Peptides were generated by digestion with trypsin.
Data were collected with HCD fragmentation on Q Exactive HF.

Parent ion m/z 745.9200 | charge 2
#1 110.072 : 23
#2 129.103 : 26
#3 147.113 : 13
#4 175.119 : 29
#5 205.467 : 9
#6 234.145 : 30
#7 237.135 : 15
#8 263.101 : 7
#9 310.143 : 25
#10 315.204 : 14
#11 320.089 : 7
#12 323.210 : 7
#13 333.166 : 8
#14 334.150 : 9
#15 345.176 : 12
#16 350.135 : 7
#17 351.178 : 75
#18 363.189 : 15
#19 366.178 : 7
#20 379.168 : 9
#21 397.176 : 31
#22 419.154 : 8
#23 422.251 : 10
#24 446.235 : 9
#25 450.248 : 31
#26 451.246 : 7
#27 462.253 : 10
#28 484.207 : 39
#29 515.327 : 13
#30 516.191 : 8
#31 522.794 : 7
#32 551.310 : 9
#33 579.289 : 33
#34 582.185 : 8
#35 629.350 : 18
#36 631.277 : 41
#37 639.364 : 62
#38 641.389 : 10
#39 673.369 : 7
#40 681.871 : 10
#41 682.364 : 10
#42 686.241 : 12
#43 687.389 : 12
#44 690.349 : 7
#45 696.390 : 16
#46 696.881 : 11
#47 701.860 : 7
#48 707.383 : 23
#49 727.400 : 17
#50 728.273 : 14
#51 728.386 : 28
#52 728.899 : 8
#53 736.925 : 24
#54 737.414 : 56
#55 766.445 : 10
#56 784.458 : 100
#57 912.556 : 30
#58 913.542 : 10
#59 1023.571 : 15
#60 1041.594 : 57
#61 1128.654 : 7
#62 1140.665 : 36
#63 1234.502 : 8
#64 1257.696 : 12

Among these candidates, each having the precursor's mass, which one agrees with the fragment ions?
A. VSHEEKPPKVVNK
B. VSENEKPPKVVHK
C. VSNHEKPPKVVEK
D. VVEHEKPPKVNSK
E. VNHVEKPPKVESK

Best fit: E

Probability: 99%
Identified fragments:
  147.113 y1
  234.145 y2
  363.189 y3
  462.253 y4
  784.458 y7
  912.556 y8
  1041.594 y9
  1140.665 y10
  639.364 y11++
  696.390 y12++
  351.178 b3
  450.248 b4
  579.289 b5
  707.383 b6
  451.246 b8++
  1128.654 b10
  1257.696 b11
  629.350 b11++
  129.103 y1-H2O
  345.176 y3-H2O
  766.445 y7-H2O
  333.166 b3-H2O
  334.150 b3-NH3
  422.251 a4
  737.414 parent-NH3++
  237.135 int. HV
  323.210 int. KPP
  366.178 int. HVE
  110.072 imm. H